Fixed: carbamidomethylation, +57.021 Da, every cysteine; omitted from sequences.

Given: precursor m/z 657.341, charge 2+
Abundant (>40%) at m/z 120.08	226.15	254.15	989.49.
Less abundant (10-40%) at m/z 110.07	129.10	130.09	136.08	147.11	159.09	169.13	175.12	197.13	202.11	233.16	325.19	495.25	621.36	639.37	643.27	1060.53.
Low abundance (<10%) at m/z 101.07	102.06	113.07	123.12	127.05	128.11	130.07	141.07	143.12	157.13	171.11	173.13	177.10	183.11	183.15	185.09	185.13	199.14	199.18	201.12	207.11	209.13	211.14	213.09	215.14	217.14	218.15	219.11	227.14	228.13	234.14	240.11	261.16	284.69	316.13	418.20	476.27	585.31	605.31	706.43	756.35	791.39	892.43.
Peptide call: (+26.02)-NLAPTWEELSK [80%]
Peak labels: 147.11 -> y1, 234.14 -> y2, 476.27 -> y4, 605.31 -> y5, 791.39 -> y6, 892.43 -> y7, 989.49 -> y8, 495.25 -> y8++, 1060.53 -> y9, 141.07 -> b1, 254.15 -> b2, 325.19 -> b3, 129.10 -> y1-H2O, 130.09 -> y1-NH3, 113.07 -> a1, 226.15 -> a2, 157.13 -> internal LA-CO, 173.13 -> internal LS-CO, 183.11 -> internal LS-H2O, 185.13 -> internal LA, 201.12 -> internal LS, 316.13 -> internal WE, 643.27 -> internal PTWEE, 756.35 -> internal PTWEEL, 102.06 -> E immonium, 159.09 -> W immonium

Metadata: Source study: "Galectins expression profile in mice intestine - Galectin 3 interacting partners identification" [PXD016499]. Sample species: Mus musculus. Conditions of this sample: strain: C57BL/6; material: jejunum enterocytes. Proteins were digested with trypsin. Tandem mass spectra were obtained by HCD.